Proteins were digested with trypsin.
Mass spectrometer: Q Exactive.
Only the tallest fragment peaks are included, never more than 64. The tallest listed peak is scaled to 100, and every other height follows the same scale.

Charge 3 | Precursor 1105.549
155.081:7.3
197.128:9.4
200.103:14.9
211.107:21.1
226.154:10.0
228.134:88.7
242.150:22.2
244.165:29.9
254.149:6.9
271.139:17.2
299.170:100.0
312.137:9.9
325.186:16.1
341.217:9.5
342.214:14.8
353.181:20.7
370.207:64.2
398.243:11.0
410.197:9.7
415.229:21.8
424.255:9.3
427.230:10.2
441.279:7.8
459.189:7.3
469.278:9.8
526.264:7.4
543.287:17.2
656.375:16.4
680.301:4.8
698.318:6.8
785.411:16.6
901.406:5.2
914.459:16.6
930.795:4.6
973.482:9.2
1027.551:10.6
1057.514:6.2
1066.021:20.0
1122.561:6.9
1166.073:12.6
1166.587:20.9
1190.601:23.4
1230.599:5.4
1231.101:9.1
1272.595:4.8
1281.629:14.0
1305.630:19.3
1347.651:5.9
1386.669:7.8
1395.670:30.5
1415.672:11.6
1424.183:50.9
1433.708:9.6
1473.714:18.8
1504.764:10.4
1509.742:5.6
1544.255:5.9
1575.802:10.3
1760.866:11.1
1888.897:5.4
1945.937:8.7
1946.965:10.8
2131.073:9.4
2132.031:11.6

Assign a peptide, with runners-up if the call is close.
VQAAVGPMTESLGQGQGQAAKDYIEELQGNPK
Posterior probability: 99%
Not ruled out: none found

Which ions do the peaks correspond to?
155.081 = internal GP | 200.103 = internal QA | 211.107 = b2-17 | 226.154 = y2-18 | 228.134 = b2 | 242.150 = internal LQ | 244.165 = y2 | 254.149 = internal VGP | 271.139 = internal QAA | 299.170 = b3 | 325.186 = internal AVGP | 342.214 = a4 | 353.181 = b4-17 | 370.207 = b4 | 415.229 = y4 | 441.279 = a5 | 459.189 = internal PMTE | 469.278 = b5 | 526.264 = y5-17 | 543.287 = y5 | 656.375 = y6 | 785.411 = y7 | 914.459 = y8 | 973.482 = y18^2 | 1027.551 = y9 | 1057.514 = y20-17^2 | 1066.021 = y20^2 | 1122.561 = y21^2 | 1166.073 = y22^2 | 1166.587 = b12-18 | 1190.601 = y10 | 1230.599 = y23^2 | 1231.101 = y23^2 13C | 1272.595 = y24-17^2 | 1305.630 = y11 | 1386.669 = b27^2 | 1433.708 = y12 | 1504.764 = y13 | 1544.255 = y30^2 | 1575.802 = y14 | 1760.866 = y16 | 1945.937 = y18

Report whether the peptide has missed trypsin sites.
1, namely after K21.

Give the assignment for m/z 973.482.
At m/z 973.482 the ion is y18^2, which denotes the last 18 residues (GQGQAAKDYIEELQGNPK), charge 2+.

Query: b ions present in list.
b2, b3, b4, b5 and b27.

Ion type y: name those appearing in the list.
y2, y4, y5, y6, y7, y8, y9, y10, y11, y12, y13, y14, y16, y18, y20, y21, y22, y23 and y30.